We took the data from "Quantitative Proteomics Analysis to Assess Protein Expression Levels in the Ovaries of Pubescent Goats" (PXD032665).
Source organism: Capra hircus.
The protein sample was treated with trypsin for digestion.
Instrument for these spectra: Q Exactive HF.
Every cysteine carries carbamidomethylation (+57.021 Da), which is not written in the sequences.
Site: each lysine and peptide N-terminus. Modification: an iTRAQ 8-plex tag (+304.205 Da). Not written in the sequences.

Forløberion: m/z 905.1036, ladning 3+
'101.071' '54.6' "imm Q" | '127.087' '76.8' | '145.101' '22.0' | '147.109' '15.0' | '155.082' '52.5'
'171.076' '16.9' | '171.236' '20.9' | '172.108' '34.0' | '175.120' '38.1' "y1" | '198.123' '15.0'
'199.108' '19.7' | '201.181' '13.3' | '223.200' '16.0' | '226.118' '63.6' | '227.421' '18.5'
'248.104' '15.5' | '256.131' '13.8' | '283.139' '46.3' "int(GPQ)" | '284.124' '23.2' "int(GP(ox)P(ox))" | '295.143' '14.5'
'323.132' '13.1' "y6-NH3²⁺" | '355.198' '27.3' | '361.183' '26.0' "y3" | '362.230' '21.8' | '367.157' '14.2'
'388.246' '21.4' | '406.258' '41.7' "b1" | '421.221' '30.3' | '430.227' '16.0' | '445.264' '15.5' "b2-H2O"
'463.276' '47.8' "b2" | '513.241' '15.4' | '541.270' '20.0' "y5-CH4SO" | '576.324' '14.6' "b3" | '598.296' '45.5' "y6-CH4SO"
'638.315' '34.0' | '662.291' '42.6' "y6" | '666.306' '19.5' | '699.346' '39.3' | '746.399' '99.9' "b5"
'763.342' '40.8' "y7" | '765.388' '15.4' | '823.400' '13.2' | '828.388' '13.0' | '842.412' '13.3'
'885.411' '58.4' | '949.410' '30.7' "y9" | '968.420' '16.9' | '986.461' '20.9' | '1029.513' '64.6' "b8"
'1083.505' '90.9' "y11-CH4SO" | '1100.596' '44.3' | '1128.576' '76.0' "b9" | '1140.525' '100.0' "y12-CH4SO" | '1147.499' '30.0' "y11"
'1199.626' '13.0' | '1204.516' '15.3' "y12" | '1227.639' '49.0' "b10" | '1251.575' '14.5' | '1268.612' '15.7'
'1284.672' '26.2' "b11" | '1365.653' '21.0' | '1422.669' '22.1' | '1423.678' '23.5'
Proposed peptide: TGP(ox)P(ox)GP(ox)P(ox)GVVGPQGPTGETGPM(ox)GER
Confidence in the match: uncertain, 50%
Competing matches: TGP(ox)P(ox)GP(ox)P(ox)GVVGPQGPTGETGP(ox)MGER [outside chance, 25%]; something else [outside chance, 25%]
Measured neutral mass: 2712.289 Da